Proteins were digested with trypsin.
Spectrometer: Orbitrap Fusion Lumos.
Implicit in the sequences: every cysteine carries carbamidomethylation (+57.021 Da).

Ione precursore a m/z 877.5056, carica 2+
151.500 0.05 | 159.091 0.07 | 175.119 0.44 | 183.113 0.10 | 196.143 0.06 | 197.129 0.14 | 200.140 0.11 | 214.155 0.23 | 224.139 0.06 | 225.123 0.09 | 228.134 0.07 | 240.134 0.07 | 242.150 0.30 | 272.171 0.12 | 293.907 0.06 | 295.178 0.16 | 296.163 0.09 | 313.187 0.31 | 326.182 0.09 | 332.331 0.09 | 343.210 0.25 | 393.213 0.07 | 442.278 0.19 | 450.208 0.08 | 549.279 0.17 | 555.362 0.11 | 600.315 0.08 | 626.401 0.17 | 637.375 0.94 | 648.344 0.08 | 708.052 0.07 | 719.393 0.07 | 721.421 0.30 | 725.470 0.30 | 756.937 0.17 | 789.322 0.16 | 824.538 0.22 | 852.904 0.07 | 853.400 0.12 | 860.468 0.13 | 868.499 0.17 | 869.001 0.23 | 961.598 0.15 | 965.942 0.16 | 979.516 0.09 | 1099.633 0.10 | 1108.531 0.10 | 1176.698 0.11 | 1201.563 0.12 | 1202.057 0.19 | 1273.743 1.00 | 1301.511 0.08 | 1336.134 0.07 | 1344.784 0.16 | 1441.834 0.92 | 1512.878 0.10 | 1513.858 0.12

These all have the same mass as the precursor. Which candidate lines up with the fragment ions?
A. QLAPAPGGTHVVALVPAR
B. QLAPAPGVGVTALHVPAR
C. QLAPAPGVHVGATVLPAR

Best fit: A
Tally of matched b and y ions: 18 for A, 13 for B and 14 for C.

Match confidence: 99%
Peak identities:
y1 175.119
internal VP 197.129
a2 214.155
b2-H2O 224.139
b2-NH3 225.123
internal APA 240.134
b2 242.150
b3-H2O 295.178
b3-NH3 296.163
b3 313.187
y3-NH3 326.182
y3 343.210
b4-NH3 393.213
y4 442.278
internal PGGTH 450.208
internal PGGTHV 549.279
y5 555.362
y6 626.401
y13 2+ 637.375
y15 2+ 721.421
y7 725.470
y16 2+ 756.937
y8 824.538
prec-H2O 2+ 868.499
prec-NH3 2+ 869.001
y9 961.598
y12 1176.698
y13 1273.743
y14 1344.784
y15 1441.834
y16 1512.878